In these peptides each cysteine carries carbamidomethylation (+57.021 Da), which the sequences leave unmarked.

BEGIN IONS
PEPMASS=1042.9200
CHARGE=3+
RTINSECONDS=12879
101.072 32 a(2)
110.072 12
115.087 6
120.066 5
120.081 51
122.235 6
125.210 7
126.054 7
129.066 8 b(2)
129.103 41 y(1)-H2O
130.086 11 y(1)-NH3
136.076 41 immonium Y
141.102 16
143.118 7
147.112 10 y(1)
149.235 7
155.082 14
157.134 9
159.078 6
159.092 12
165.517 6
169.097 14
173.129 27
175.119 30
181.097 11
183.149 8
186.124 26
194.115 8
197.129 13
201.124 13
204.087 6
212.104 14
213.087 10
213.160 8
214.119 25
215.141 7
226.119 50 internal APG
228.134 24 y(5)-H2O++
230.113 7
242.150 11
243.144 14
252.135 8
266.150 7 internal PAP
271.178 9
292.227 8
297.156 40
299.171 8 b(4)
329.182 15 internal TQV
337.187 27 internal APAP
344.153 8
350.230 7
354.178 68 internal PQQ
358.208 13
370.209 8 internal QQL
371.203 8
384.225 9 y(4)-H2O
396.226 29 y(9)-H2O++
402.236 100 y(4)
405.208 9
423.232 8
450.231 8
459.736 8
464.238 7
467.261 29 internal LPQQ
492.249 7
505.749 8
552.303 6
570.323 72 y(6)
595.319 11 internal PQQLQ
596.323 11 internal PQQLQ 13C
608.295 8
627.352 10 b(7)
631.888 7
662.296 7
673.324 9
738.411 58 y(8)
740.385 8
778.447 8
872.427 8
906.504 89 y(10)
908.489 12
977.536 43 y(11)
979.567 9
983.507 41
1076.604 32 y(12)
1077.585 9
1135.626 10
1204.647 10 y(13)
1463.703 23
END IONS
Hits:
1. AGGITQVQYILPTLPQQLQVAPAPAPAPGTK with an M+1 precursor - very likely
Modifications: none
Molecular formula: C143H233N37O41
Monoisotopic mass: 3124.7285 Da
Explained intensity: 53%
Bond coverage: 11 of 30

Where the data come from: The specimen is from Homo sapiens. Recorded for this sample: material: peripheral blood mononuclear cells; treatment: inflammatory stimulation; extract: cytoplasmic protein fraction; method: Q Exactive, shotgun LC-MS/MS. Cleavage enzyme: trypsin. Fragmentation method: HCD.